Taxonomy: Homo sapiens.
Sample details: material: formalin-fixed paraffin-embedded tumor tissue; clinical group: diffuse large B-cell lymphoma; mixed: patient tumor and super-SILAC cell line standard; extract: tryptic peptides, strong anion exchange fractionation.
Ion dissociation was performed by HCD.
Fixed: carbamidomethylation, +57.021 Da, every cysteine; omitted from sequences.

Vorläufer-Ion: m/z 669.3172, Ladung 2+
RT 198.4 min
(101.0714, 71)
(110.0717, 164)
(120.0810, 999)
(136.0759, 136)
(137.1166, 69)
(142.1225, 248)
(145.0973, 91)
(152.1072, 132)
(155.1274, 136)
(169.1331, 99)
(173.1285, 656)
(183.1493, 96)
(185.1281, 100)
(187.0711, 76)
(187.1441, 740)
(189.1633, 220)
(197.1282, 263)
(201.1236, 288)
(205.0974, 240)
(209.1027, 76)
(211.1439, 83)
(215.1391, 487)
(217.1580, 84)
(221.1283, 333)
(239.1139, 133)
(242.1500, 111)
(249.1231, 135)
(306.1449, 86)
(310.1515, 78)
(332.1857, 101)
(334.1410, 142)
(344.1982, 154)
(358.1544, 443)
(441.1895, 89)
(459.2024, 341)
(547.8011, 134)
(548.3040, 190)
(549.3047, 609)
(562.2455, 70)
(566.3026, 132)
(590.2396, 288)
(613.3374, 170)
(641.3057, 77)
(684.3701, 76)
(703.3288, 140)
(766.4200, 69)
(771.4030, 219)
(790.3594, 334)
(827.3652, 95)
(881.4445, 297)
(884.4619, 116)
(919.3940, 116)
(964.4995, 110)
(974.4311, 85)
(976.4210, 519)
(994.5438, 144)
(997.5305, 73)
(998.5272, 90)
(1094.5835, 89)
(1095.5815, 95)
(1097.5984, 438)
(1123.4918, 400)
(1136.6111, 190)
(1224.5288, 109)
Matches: {"LTFGESLMTHAM": "99%"}
Chemical formula: C58H92N14O18S2 | Calculated mass: 1336.6155 Da | Intensity explained: 60% | Bond coverage: 9 of 11 | Source protein: Bleomycin hydrolase (BLMH, Q13867) | Measured neutral mass: 1336.620 Da
Labelled peaks: Imm-H = 110.0717 | Imm-F = 120.0810 | int. SL-CO = 173.1285 | int. GE = 187.0711 | a2 = 187.1441 | b2-H2O = 197.1282 | int. SL = 201.1236 | int. FG = 205.0974 | int. HA = 209.1027 | b2 = 215.1391 | int. TF-CO = 221.1283 | int. TH = 239.1139 | int. TF = 249.1231 | int. TFG = 306.1449 | int. THA = 310.1515 | int. FGE = 334.1410 | b3-H2O = 344.1982 | y3 = 358.1544 | y4-H2O = 441.1895 | y4 = 459.2024 | y10 2+ = 562.2455 | y5 = 590.2396 | y6 = 703.3288 | y7 = 790.3594 | y8 = 919.3940 | y9 = 976.4210 | y10 = 1123.4918 | y11 = 1224.5288